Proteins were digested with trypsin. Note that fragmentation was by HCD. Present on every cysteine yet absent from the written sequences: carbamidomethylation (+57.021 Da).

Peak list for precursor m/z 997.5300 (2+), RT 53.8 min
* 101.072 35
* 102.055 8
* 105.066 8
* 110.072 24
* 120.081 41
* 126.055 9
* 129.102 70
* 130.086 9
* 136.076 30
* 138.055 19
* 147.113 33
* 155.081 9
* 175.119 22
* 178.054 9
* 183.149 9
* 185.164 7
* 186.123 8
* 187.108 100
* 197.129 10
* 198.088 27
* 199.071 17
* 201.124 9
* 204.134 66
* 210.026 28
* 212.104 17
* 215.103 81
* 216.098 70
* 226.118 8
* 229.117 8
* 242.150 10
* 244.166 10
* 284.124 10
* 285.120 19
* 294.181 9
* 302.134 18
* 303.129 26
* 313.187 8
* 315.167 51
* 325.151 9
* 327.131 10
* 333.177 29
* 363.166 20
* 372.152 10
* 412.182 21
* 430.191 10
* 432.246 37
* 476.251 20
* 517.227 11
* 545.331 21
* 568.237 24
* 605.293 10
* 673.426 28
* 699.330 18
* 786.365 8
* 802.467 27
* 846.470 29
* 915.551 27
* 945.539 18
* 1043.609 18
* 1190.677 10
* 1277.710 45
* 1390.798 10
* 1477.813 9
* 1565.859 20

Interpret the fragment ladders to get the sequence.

Taking the precursor at m/z 997.5300 with its charge of 2+, we get a neutral mass of 1993.045 Da.

Series: y; read from: C-terminus; start: water plus a proton (19.018):
y1 147.113: +128.095 = K
y2 204.134: +57.021 = G
y3 333.177: +129.043 = E
y4 432.246: +99.069 = V
y5 545.331: +113.085 = L/I
y6 673.426: +128.095 = K
y7 802.467: +129.041 = E
y8 915.551: +113.084 = L/I
y9 1043.609: +128.058 = Q
y10 1190.677: +147.068 = F
y11 1277.710: +87.033 = S
y12 1390.798: +113.088 = L/I
y13 1477.813: +87.015 = S
From the last y ion to the intact peptide (MH+): 516.24 = residues left unassigned

Beginning at a proton (1.007), read the b ions from the N-terminus:
b2 215.103: +214.096 = a gap consistent with D + V
b3 302.134: +87.031 = S
b4 430.191: +128.057 = Q
b5 517.227: +87.036 = S

So far the sequence reads (214.096 Da)SQSSLSFQLEKLVEGK, with masses in place of the unread parts. Any L could be I.

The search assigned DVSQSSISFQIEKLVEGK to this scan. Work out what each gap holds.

214.096: DV, 214.095 by calculation
The peptide's calculated mass is 1993.037 Da.

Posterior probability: 0.99
Peak identities:
imm. Q	101.072
imm. E	102.055
imm. F	120.081
y1-H2O	129.102
y1-NH3	130.086
y1	147.113
y2-H2O	186.123
a2	187.108
internal SQ-H2O	198.088
internal SI	201.124
y2	204.134
b2	215.103
internal SQ	216.098
internal VE	229.117
internal QI	242.150
b3-H2O	284.124
internal SQS-H2O	285.120
b3	302.134
internal SQS	303.129
y3-H2O	315.167
y3	333.177
internal SFQ	363.166
b4-H2O	412.182
b4	430.191
y4	432.246
internal ISFQ	476.251
b5	517.227
y5	545.331
y6	673.426
b7-H2O	699.330
b8-H2O	786.365
y7	802.467
y8	915.551
y9	1043.609
y10	1190.677
y11	1277.710
y12	1390.798
y13	1477.813